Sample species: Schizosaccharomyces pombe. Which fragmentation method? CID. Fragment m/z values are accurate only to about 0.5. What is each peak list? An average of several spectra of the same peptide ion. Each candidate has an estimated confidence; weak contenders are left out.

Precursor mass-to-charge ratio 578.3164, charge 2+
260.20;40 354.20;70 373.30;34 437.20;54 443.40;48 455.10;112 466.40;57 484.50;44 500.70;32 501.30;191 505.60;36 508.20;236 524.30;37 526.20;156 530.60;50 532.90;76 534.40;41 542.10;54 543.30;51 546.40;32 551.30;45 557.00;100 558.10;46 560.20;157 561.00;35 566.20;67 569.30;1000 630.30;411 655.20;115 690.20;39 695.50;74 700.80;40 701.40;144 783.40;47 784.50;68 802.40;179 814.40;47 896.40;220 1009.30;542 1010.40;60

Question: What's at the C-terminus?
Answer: That is lysine (K).

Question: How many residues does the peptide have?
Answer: 10 residues long.

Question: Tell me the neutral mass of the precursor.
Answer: The value is 1154.618 Da, the product of (m/z − 1.00728) and 2.

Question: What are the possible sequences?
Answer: Q(pyro)LETAEQILK
Certainty: very high, 99%
Alternative assignments: none close

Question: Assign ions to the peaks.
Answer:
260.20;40 [y2+] 354.20;70 [b3+] 373.30;34 [y3+] 437.20;54 [b4-H2O+] 443.40;48 [unassigned] 455.10;112 [b4+] 466.40;57 [y8++] 484.50;44 [unassigned] 500.70;32 [unassigned] 501.30;191 [y4+] 505.60;36 [unassigned] 508.20;236 [b5-H2O+] 524.30;37 [unassigned] 526.20;156 [b5+] 530.60;50 [unassigned] 532.90;76 [unassigned] 534.40;41 [unassigned] 542.10;54 [unassigned] 543.30;51 [unassigned] 546.40;32 [unassigned] 551.30;45 [unassigned] 557.00;100 [unassigned] 558.10;46 [unassigned] 560.20;157 [unassigned] 561.00;35 [unassigned] 566.20;67 [unassigned] 569.30;1000 [prec-H2O++] 630.30;411 [y5+] 655.20;115 [b6+] 690.20;39 [unassigned] 695.50;74 [unassigned] 700.80;40 [unassigned] 701.40;144 [y6+] 783.40;47 [b7+] 784.50;68 [y7-H2O+] 802.40;179 [y7+] 814.40;47 [unassigned] 896.40;220 [b8+] 1009.30;542 [b9+] 1010.40;60 [b9+ isotope]

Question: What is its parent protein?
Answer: Large ribosomal subunit protein uL16m (mrpl16, Q9Y822), residues 88 to 97.